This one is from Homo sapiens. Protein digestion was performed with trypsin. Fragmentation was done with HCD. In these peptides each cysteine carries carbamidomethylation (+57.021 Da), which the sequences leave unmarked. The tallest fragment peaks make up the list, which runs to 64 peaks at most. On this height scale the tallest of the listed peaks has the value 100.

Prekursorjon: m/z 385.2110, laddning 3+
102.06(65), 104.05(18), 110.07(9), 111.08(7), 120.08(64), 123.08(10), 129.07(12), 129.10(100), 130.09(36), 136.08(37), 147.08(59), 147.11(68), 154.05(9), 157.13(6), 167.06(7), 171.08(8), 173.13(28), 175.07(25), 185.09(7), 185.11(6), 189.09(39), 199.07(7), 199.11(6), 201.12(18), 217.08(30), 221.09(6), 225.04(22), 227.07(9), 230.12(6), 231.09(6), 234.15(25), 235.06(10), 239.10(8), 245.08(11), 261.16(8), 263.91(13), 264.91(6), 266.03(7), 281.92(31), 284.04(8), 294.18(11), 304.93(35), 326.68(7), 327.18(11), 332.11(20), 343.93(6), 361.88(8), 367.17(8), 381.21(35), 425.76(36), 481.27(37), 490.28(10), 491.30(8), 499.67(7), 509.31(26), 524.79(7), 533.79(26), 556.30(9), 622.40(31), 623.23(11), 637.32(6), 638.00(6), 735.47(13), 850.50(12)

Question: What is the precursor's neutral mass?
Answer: Neutral mass = 3 × (m/z − 1.00728) = 1152.611 Da.

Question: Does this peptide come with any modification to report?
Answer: No, none to report.

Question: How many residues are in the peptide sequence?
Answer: 10 residues in total.

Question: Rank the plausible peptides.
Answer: SSEDIIKFSK, 99%

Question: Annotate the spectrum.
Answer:
147.11: y1 +K
234.15: y2 +S
381.21: y3 +F
509.31: y4 +K
622.40: y5 +I
735.47: y6 +I
850.50: y7 +D
425.76: y7^2
490.28: y8^2 +E
533.79: y9^2 +S
175.07: b2 +SS
129.10: y1-H2O
130.09: y1-NH3
491.30: y4-H2O
481.27: y8-H2O^2
524.79: y9-H2O^2
147.08: a2
189.09: SE-CO internal
199.07: SE-H2O internal
217.08: SE internal
227.07: ED-H2O internal
245.08: ED internal
332.11: SED internal
102.06: immonium E
120.08: immonium F

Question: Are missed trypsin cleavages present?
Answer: 1, C-terminal to K7.